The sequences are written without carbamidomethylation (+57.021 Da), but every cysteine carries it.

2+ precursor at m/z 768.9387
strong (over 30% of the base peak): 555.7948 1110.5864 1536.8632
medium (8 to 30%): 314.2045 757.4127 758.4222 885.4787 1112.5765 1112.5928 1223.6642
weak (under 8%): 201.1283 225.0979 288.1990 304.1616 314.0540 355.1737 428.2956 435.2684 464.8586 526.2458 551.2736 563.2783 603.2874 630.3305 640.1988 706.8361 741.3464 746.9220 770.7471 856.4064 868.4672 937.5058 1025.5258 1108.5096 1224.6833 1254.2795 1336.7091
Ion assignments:
304.1616 y2 +ER
757.4127 y6
885.4787 y7 +Q
1110.5864 y9 +PQ
555.7948 y9++
1223.6642 y10 +I
314.2045 b3 +TVL
1536.8632 precursor
Possible peptides:
* TVLIPQQPVKEER (0.90)
Molecular formula: C68H117N19O21 | Precursor error: -2.8 ppm | Matched intensity: 59% | Backbone bonds with an ion: 5 of 12 | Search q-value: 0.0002 | Order taken from the database: T1-L3, P5-Q6, P8-E11, E12-R13

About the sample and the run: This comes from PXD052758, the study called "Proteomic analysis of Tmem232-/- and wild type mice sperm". The sample was prepared from Mus musculus. Recorded for this sample: material: sperm from caudal epididymis; time: 8 weeks old; multiplexed genotypes: Tmem232 knockout and wild type. Proteins were proteolysed with trypsin. Source instrument: timsTOF Pro. The peak lists were processed by MaxQuant, which moves fragments of known charge to their 1+ m/z.